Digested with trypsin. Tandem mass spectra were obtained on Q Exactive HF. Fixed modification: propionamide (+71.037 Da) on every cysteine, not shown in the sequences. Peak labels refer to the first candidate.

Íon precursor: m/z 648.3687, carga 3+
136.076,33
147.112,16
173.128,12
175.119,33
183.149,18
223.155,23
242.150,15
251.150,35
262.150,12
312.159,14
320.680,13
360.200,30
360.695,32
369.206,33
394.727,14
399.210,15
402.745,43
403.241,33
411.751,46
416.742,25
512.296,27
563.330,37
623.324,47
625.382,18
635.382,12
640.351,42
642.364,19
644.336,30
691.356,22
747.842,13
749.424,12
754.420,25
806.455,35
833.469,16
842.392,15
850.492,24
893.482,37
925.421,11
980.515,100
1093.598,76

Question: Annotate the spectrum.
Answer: [(980.515, "y9"), (1093.598, "y10"), (623.324, "b5-NH3"), (640.351, "b5"), (893.482, "y8"), (806.455, "y7"), (369.206, "b6^2+"), (175.119, "y1"), (360.695, "b6-NH3^2+"), (360.200, "b6-H2O^2+"), (416.742, "b7-H2O^2+"), (850.492, "b7"), (642.364, "precursor-H2O^3+"), (833.469, "b7-NH3"), (242.150, "internal-QL"), (394.727, "y7-H2O^2+"), (320.680, "b5^2+"), (749.424, "y6"), (635.382, "y5")]

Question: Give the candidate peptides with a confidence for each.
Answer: QQLRNPIISSGNSLFLR
ID confidence: 0.99
Close rivals: none found
Apparently also in the isolation window: HLLQAPVDDAQEILHSR (3+), giving b2 251.150, y2 262.150, y3 399.210, y4 512.296, b5 563.330, y6 754.420